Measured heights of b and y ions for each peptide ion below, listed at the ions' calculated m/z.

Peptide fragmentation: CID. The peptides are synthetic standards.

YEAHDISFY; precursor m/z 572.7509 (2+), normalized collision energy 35
182.081 380 y1
293.113 70 b2
329.150 360 y2
364.150 10 b3
391.179 20 y6²⁺
408.680 20 b7²⁺
416.182 160 y3
426.698 20 y7²⁺
482.214 130 b8²⁺
491.219 10 y8²⁺
501.209 40 b4
529.266 40 y4
616.236 50 b5
644.293 10 y5
729.320 460 b6
781.352 20 y6
816.352 500 b7
852.389 110 y7
963.421 999 b8
981.431 20 y8

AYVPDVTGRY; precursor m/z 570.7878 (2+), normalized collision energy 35
182.081 30 y1
235.108 220 b2
334.176 250 b3
395.204 20 y3
404.203 230 y7²⁺
453.738 200 y8²⁺
480.251 40 b9²⁺
496.251 50 y4
535.269 20 y9²⁺
595.320 20 y5
645.324 30 b6
710.347 20 y6
746.372 20 b7
807.400 999 y7
906.468 70 y8
959.495 40 b9

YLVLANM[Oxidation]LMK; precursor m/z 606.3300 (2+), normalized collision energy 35
277.155 569 b2
278.153 130 y2
326.661 20 y5²⁺
376.223 370 b3
391.237 50 y3
468.256 220 y8²⁺
489.307 160 b4
524.798 20 y9²⁺
538.273 40 y4
560.344 170 b5
652.316 320 y5
674.387 20 b6
723.353 669 y6
821.423 30 b7
836.437 849 y7
934.507 70 b8
935.505 999 y8
1048.589 50 y9
1065.547 190 b9

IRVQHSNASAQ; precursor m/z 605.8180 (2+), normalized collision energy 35
218.114 59 y2
270.192 44 b2
305.146 73 y3
361.209 15 b6²⁺
369.261 29 b3
376.183 44 y4
418.230 118 b7²⁺
453.749 529 b8²⁺
490.226 59 y5
497.319 764 b4
532.783 999 b10²⁺
549.276 15 y10²⁺
577.258 103 y6
634.378 338 b5
714.317 220 y7
721.410 147 b6
835.453 191 b7
842.375 15 y8
906.490 294 b8
941.444 88 y9
993.522 191 b9
1064.560 382 b10

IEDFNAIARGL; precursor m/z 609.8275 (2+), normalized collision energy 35
189.123 30 y2
243.134 240 b2
345.224 400 y3
358.161 180 b3
416.262 999 y4
431.251 20 y8²⁺
488.764 70 y9²⁺
505.229 120 b4
515.769 589 b9²⁺
529.346 639 y5
544.280 280 b10²⁺
553.285 90 y10²⁺
600.383 559 y6
619.272 60 b5
690.309 310 b6
714.426 480 y7
803.393 290 b7
861.494 220 y8
874.430 140 b8
976.521 889 y9
1030.532 170 b9
1087.553 50 b10
1105.564 100 y10

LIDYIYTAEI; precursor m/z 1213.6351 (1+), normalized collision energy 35
505.266 100 b4
596.293 110 y5
618.350 100 b5
709.377 100 y6
781.413 170 b6
882.461 190 b7
953.498 719 b8
1082.540 999 b9
1100.551 10 y9

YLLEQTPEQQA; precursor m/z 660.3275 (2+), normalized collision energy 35
218.114 50 y2
277.155 90 b2
346.172 60 y3
390.239 120 b3
475.215 30 y4
519.281 130 b4
572.267 999 y5
647.340 579 b5
673.315 509 y6
748.388 809 b6
801.374 100 y7
930.416 330 y8
974.483 110 b8
1102.542 110 b9

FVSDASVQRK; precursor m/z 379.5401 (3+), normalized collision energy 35
247.144 120 b2
344.709 100 y6²⁺
402.222 10 y7²⁺
445.738 999 y8²⁺
495.754 110 b9²⁺